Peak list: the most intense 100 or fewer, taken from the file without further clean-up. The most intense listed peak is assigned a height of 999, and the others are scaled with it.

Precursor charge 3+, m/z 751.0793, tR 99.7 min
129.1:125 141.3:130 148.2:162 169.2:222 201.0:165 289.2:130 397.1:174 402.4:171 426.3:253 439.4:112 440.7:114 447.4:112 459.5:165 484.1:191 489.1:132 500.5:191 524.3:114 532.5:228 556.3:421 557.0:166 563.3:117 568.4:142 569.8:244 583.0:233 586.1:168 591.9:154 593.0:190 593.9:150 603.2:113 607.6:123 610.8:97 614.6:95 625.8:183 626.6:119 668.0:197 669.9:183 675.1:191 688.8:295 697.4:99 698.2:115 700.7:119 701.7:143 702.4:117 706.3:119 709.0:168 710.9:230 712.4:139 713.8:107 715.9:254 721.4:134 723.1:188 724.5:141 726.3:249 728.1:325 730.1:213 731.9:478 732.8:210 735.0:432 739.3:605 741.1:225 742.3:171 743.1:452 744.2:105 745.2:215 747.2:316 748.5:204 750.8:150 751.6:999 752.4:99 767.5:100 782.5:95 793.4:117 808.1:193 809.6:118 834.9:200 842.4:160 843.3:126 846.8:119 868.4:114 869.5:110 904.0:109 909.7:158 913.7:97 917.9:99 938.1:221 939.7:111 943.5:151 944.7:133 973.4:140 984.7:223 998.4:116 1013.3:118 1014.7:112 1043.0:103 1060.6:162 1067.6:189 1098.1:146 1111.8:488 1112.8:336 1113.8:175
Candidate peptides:
1. [+43.0058]-LKPEGETAEAAPALDTLVAALK (confidence 65%)
2. LK[+43.0058]PEGETAEAAPALDTLVAALK (confidence 15%)
The site of the modification is ambiguous.
Protein: Chaperone protein HtpG (htpG, A9W1H7)
Position in protein: 487-508
Species: Methylorubrum extorquens
Annotation, assuming the first: 1111.8 y11, 556.3 y11^2, 1112.8 y11 iso1, 745.2 precursor-H2O^3, 402.4 y4, 842.4 y17^2, 591.9 y12^2, 943.5 y9, 568.4 b5, 129.1 a1 or y1-H2O, 998.4 b9, 1014.7 y10, 697.4 b6

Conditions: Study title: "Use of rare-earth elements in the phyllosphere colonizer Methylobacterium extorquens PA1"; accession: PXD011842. The sample under study is from Methylorubrum extorquens PA1. Sample details: strain: PA1; material: bacterial cells; setting: in planta (Arabidopsis thaliana phyllosphere). The protease used was trypsin. Spectra were acquired by HCD fragmentation; the instrument was Orbitrap Fusion. Fragment tolerance: 0.5 m/z.